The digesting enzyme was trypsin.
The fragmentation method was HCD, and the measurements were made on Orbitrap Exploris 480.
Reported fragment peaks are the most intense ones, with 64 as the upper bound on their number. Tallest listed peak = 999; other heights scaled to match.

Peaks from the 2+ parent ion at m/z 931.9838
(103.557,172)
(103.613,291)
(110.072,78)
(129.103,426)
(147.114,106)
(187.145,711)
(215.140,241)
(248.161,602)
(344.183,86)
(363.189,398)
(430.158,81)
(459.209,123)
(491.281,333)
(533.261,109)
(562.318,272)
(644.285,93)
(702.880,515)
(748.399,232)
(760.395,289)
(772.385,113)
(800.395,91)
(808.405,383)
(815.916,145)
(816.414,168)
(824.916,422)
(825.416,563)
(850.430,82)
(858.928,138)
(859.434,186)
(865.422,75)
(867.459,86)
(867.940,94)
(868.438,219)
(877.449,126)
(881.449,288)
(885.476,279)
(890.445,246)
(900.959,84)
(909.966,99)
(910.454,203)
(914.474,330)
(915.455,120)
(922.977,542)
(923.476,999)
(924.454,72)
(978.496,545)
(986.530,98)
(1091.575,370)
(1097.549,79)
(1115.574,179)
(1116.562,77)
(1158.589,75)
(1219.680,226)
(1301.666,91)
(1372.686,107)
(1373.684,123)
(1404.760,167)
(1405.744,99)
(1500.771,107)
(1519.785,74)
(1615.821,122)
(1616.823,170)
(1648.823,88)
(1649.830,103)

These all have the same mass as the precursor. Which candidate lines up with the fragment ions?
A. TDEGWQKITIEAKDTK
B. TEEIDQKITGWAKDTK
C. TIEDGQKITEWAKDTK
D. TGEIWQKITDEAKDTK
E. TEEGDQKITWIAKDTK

C fits best.

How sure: confident
Annotated peaks: 147.11 = y_1, 248.16 = y_2, 363.19 = y_3, 491.28 = y_4, 562.32 = y_5, 748.40 = y_6, 877.45 = y_7, 978.50 = y_8, 1091.58 = y_9, 1219.68 = y_10, 1404.76 = y_12, 702.88 = y_12 2+, 1519.79 = y_13, 760.40 = y_13 2+, 1648.82 = y_14, 824.92 = y_14 2+, 881.45 = y_15 2+, 215.14 = b_2, 344.18 = b_3, 459.21 = b_4, 644.29 = b_6, 772.39 = b_7, 885.48 = b_8, 986.53 = b_9, 1115.57 = b_10, 1372.69 = b_12, 1500.77 = b_13, 1615.82 = b_14, 808.41 = b_14 2+, 858.93 = b_15 2+, 129.10 = y_1-H2O, 859.43 = y_7-H2O, 815.92 = y_14-H2O 2+, 816.41 = y_14-NH3 2+, 867.46 = b_8-H2O, 868.44 = b_8-NH3, 1097.55 = b_10-H2O, 187.15 = a_2, 922.98 = precursor-H2O 2+, 923.48 = precursor-NH3 2+, 430.16 = int. EDGQ, 825.42 = y_14 2+ isotope, 1373.68 = b_12 isotope, 1616.82 = b_14 isotope, 1649.83 = y_14 isotope